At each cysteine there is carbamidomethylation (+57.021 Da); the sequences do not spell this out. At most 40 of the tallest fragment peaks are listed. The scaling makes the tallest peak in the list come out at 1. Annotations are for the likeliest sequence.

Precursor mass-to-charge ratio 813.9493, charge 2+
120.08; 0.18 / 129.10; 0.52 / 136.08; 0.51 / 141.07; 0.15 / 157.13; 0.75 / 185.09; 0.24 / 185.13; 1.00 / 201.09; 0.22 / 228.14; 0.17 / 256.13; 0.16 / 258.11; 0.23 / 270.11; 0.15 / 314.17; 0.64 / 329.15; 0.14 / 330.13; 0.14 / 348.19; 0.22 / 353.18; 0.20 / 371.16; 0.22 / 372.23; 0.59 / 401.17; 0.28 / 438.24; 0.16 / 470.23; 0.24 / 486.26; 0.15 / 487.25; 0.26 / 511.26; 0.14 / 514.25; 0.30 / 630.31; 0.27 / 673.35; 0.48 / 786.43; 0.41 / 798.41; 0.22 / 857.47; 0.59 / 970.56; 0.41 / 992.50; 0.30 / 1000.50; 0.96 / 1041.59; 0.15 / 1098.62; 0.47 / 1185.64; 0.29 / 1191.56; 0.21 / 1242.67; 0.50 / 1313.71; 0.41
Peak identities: {"y4": 372.23, "y5": 487.25, "y7": 673.35, "y8": 786.43, "y9": 857.47, "y10": 970.56, "y11": 1041.59, "y12": 1098.62, "y13": 1185.64, "y14": 1242.67, "y15": 1313.71, "b2": 185.13, "b3": 314.17, "y1-H2O": 129.10, "y5-NH3": 470.23, "a2": 157.13, "internal EA": 201.09, "internal EAG": 258.11, "internal DGP": 270.11}
Leading candidate: ALEAGSGALALSVDGPAK (secure)
PTMs: none
Molecular formula: C70H119N19O25
Theoretical neutral mass: 1625.8625 Da
Mass error: +13.3 ppm
Bond coverage: 12 of 17
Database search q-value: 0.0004
Cleavage: one end was not made by the enzyme
Order not fixed by the main ion series: A1-L2, S12-V13, G15-K18

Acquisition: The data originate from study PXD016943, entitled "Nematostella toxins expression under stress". Sample source (organism): Nematostella vectensis. The study asks how abiotic stress affects venom (toxin) production in the sea anemone Nematostella vectensis from populations along a latitudinal cline. For proteomics, female polyps from a Massachusetts and a North Carolina population were exposed to a combined stress (heat, salinity, UV) or kept at control conditions, and their proteomes were compared by label-free quantification, with control and stress samples run in pairs and technical triplicates. Sample details: material: whole polyps (3 females pooled); strain: North Carolina population; treatment: control (20 °C, normal conditions). The proteins were cleaved with trypsin. Acquired on Q Exactive with HCD.